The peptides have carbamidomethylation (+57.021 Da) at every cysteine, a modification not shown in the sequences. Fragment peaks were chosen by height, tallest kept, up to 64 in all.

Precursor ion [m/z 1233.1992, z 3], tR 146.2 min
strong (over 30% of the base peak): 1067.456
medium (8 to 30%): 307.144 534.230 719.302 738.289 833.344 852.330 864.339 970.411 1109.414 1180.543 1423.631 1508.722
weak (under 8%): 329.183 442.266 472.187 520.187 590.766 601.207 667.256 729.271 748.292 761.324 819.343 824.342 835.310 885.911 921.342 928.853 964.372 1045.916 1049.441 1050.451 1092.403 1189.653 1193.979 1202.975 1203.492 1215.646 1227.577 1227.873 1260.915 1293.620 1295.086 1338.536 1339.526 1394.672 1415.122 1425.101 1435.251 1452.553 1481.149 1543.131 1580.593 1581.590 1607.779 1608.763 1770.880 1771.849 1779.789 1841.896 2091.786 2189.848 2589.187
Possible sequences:
- FPFCDANPCPMDQFEAYVNTIIPHNPAEDCK | 95%
Modified residues: only the fixed ones; Chemical formula: C162H233N41O51S4; Intensity explained: 81%; Bonds covered: 18 of 30; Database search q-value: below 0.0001; From protein: Acid phosphatase (NEMVEDRAFT_v1g239170, A7RLP2); Species: Nematostella vectensis; Measured neutral mass: 3696.576 Da
Identified fragments:
  307.144 y2
  329.183 int NTI
  442.266 int NTII
  472.187 int PMDQ
  520.187 int PFCD
  534.230 y9^2
  590.766 y10^2
  601.207 int PCPMD
  667.256 b5
  719.302 y6
  729.271 int PCPMDQ
  738.289 b6
  748.292 int PMDQFE
  824.342 a7
  833.344 y7
  835.310 b7-17
  852.330 b7
  885.911 y15^2
  970.411 y8
  1049.441 y9-18
  1050.451 y9-18+i
  1067.456 y9
  1092.403 b9-17
  1109.414 b9
  1180.543 y10
  1293.620 y11
  1295.086 y22^2
  1394.672 y12
  1415.122 y24-17^2
  1423.631 y24^2
  1452.553 b12
  1481.149 b25-18^2
  1508.722 y13
  1580.593 b13
  1581.590 b13+i
  1607.779 y14
  1841.896 y16
  2189.848 b18
  2589.187 y22

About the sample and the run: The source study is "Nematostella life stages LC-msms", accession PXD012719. The sample was taken from Nematostella vectensis. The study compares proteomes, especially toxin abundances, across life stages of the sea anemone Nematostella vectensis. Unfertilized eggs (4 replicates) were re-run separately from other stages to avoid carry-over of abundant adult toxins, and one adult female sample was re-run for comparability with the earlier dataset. Proteolysis: trypsin. Measured on Q Exactive (HCD).